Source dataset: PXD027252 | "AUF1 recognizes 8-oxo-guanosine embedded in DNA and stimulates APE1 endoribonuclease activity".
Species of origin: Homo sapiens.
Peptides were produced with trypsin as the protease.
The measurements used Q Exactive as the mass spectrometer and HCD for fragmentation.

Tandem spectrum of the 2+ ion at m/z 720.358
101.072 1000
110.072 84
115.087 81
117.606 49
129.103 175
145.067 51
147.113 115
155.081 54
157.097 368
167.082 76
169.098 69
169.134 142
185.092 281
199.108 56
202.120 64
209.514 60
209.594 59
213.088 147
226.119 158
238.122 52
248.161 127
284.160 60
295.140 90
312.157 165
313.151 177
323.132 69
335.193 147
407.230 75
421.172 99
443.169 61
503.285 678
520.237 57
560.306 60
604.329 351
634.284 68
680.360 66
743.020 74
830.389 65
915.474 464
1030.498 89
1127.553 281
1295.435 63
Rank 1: SPQPDPVDTPASTK, 0.99
Modified residues: none | Bonds covered: 9 of 13 | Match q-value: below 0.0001 | From protein: Proliferation marker protein Ki-67 (MKI67, P46013) | Precursor neutral mass: 1438.701 Da | Order not fixed by the main ion series: S1-P2, P6-D8, P10-A11
Interpreted peaks:
101.072 1000 [imm(Q)]
110.072 84 [?]
115.087 81 [?]
117.606 49 [?]
129.103 175 [y1-H2O+]
145.067 51 [?]
147.113 115 [y1+]
155.081 54 [?]
157.097 368 [a2+]
167.082 76 [b2-H2O+]
169.098 69 [internal-PA]
169.134 142 [?]
185.092 281 [b2+]
199.108 56 [internal-TP]
202.120 64 [?]
209.514 60 [?]
209.594 59 [?]
213.088 147 [internal-PD]
226.119 158 [internal-PQ]
238.122 52 [?]
248.161 127 [y2+]
284.160 60 [?]
295.140 90 [b3-H2O+]
312.157 165 [internal-DPV]
313.151 177 [b3+]
323.132 69 [?]
335.193 147 [y3+]
407.230 75 [?]
421.172 99 [?]
443.169 61 [?]
503.285 678 [y5+]
520.237 57 [?]
560.306 60 [?]
604.329 351 [y6+]
634.284 68 [?]
680.360 66 [?]
743.020 74 [?]
830.389 65 [?]
915.474 464 [y9+]
1030.498 89 [y10+]
1127.553 281 [y11+]
1295.435 63 [?]